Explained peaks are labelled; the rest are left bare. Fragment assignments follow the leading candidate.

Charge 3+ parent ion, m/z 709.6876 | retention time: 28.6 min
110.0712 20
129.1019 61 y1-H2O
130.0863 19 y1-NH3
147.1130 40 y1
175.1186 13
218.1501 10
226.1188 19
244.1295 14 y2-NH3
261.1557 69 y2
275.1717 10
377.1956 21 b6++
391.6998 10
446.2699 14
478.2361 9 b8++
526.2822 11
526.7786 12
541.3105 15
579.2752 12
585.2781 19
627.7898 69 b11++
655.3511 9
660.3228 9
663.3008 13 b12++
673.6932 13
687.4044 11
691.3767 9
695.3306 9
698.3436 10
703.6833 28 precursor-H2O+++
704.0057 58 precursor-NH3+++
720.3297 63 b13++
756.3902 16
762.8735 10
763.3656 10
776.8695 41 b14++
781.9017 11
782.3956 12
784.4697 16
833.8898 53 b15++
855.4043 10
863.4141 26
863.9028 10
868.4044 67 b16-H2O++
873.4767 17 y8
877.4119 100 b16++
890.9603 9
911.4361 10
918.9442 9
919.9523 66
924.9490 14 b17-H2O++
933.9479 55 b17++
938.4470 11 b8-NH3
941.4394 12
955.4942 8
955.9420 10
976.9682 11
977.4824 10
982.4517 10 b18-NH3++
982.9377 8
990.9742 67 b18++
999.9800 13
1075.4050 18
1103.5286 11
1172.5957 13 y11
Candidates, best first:
#1 MPPRRDAMPSDANLNSINK: 0.99
Modified residues: none; Molecular formula: C87H147N29O29S2; Monoisotopic mass: 2126.0361 Da; Explained intensity: 62%; Cleavages seen: 10 of 18; Precursor neutral mass: 2126.041 Da

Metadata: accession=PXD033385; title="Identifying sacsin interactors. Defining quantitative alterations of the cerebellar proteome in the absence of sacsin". Species listed for the study: Homo sapiens and Mus musculus. Recorded for this sample: strain: C57BL/6; material: cerebellum; genotype: wild type; extract: whole tissue lysate (8 M urea); method: Orbitrap Exploris 480. Protease for the digest: trypsin. Fragment ions were generated by HCD.